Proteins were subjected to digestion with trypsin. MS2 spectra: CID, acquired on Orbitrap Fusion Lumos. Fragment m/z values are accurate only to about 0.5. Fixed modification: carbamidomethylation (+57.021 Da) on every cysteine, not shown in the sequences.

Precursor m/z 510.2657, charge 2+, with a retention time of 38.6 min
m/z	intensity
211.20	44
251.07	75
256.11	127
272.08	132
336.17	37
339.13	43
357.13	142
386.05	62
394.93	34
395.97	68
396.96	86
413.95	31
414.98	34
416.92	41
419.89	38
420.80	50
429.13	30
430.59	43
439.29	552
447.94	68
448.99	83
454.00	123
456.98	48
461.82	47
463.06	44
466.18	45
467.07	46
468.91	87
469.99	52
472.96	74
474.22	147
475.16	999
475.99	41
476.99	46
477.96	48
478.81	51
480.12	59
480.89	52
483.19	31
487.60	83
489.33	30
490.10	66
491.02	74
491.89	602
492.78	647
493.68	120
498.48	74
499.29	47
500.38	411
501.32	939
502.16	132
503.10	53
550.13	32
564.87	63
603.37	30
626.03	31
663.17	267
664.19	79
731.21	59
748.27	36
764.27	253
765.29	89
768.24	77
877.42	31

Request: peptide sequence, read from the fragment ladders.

Charge 2+ and m/z 510.2657 put the neutral mass of the precursor at 1018.517 Da.

y ions read from the C-terminal end; the starting point is water plus a proton (19.018):
y2 272.08: +253.06 = a gap (could be P + R, in either order)
y3 386.05: +113.97 = N
y4 500.38: +114.33 = N
y5 663.17: +162.79 = Y
y6 764.27: +101.10 = T
y7 877.42: +113.15 = L/I
Beyond the last y ion, up to the whole peptide (MH+): 142.10 = a mass that would fit A + A

From the N-terminus, the b series, with one proton (1.007) as its origin:
b(n) 256.11: +255.10 = a gap (could be R + V, in either order)
b(n) 357.13: +101.02 = T
b(n) 748.27: +391.14 = an unresolved gap
MH+ less water exceeds the last b ion by 253.24, corresponding to a gap (could be P + R, in either order)

That gives <gap 142.10>LTYNN<gap 253.06>; these steps do not settle the rest. L = Leu or Ile.

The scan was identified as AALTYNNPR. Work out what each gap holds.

142.10: AA, 142.074 by calculation
253.06: PR, 253.154 by calculation
Its calculated mass is 1018.520 Da, and the precursor gives 1018.517.

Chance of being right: 99%
Peak assignments: 475.16 -> y8^2, 501.32 -> parent-H2O^2, 439.29 -> y7^2, 500.38 -> y4, 663.17 -> y5, 764.27 -> y6, 357.13 -> b4, 272.08 -> y2, 256.11 -> b3, 765.29 -> y6 iso1, 664.19 -> y5 iso1, 386.05 -> y3, 731.21 -> b7-NH3, 339.13 -> b4-H2O, 748.27 -> b7, 483.19 -> y4-NH3, 877.42 -> y7